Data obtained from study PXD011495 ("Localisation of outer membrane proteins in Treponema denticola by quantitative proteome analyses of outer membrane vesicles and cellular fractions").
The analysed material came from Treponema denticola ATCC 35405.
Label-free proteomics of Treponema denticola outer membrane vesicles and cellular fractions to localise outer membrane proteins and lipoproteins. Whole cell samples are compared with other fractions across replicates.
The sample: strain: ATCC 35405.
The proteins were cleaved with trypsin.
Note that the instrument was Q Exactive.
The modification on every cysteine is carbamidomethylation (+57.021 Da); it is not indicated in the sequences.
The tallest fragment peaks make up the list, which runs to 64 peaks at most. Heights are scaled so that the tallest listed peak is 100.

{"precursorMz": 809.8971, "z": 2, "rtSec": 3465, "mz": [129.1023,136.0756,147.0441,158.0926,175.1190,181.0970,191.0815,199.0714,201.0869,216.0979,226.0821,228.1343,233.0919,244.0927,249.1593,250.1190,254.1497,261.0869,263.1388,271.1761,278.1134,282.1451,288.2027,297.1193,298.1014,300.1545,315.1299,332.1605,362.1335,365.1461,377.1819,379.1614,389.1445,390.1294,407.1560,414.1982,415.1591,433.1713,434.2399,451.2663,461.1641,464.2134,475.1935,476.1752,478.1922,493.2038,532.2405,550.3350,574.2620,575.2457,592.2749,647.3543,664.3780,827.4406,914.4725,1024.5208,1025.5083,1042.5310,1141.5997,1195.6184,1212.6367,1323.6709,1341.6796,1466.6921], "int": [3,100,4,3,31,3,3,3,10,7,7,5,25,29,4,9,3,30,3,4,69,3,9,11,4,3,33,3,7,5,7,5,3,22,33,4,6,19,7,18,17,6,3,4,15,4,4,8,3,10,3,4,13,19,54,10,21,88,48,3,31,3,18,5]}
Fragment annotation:
136.0756 imm. Y
158.0926 y1-NH3
175.1190 y1
201.0869 int. EA
216.0979 int. QS
226.0821 int. NE-H2O
228.1343 int. VQ
244.0927 int. NE
250.1190 a2
261.0869 b2-NH3
263.1388 int. VY
271.1761 y2-NH3
278.1134 b2
282.1451 int. EAV-H2O
288.2027 y2
297.1193 int. NEA-H2O
300.1545 int. EAV
315.1299 int. NEA
365.1461 int. SYN
377.1819 int. YNV
379.1614 a3
389.1445 b3-H2O
390.1294 b3-NH3
407.1560 b3
414.1982 int. NEAV
434.2399 y3-NH3
451.2663 y3
461.1641 b4-NH3
464.2134 int. SYNV
478.1922 b4
493.2038 int. QSYN
550.3350 y4
647.3543 y5-NH3
664.3780 y5
827.4406 y6
914.4725 y7
1024.5208 y8-H2O
1025.5083 y8-NH3
1042.5310 y8
1141.5997 y9
1195.6184 y10-NH3
1212.6367 y10
1323.6709 y11-H2O
1341.6796 y11
Peptide: YNEAVQSYNVYIR [high]
Mods: none
Formula: C73H107N19O23
Precursor error: +0.6 ppm
Bonds covered: 11 of 12
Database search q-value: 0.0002
From protein: LemA family protein (TDE_0955, Q73P44)
Species: Treponema denticola
Residues whose order the peaks leave open: Y1-N2